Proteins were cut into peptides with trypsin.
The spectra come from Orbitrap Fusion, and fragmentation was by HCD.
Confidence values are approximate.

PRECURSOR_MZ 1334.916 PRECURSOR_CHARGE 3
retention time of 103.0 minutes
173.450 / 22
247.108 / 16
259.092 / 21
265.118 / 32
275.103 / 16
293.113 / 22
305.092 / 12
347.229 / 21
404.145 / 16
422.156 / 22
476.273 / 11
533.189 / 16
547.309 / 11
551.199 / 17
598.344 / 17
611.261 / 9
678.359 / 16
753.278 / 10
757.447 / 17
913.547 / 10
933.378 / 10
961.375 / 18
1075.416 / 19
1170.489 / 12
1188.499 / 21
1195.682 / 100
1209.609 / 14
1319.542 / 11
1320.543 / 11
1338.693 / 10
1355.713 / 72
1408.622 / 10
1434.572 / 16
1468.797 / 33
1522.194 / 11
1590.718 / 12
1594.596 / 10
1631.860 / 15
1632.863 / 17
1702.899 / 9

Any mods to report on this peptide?
Yes - carbamidomethylation on C13, carbamidomethylation on C16, carbamidomethylation on C19 and carbamidomethylation on C23.

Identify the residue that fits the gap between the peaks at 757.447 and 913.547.
A residue mass of 156.101, that of arginine (R), matches the observed gap of 156.100.

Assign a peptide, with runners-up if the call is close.
EYEEMAAHNLMDC(cam)IEC(cam)GSC(cam)AYIC(cam)PANRPLAESIK
ID confidence: 0.99

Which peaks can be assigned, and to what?
347.229 -> y3; 476.273 -> y4; 547.309 -> y5; 757.447 -> y7; 913.547 -> y8; 1195.682 -> y11; 598.344 -> y11²⁺; 1355.713 -> y12; 678.359 -> y12²⁺; 1468.797 -> y13; 1631.860 -> y14; 1702.899 -> y15; 293.113 -> b2; 422.156 -> b3; 551.199 -> b4; 753.278 -> b6; 961.375 -> b8; 1075.416 -> b9; 1188.499 -> b10; 1319.542 -> b11; 1434.572 -> b12; 1594.596 -> b13; 1338.693 -> y12-NH3; 275.103 -> b2-H2O; 404.145 -> b3-H2O; 533.189 -> b4-H2O; 1170.489 -> b10-H2O; 265.118 -> a2; 933.378 -> a8; 259.092 -> int(EE); 305.092 -> int(C(cam)GS); 1320.543 -> b11 M+1; 1632.863 -> y14 M+1

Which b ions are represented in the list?
b2, b3, b4, b6, b8, b9, b10, b11, b12 and b13.

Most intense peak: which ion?
m/z 1195.682: y11, the last 11 residues (PANRPLAESIK), charge 1+.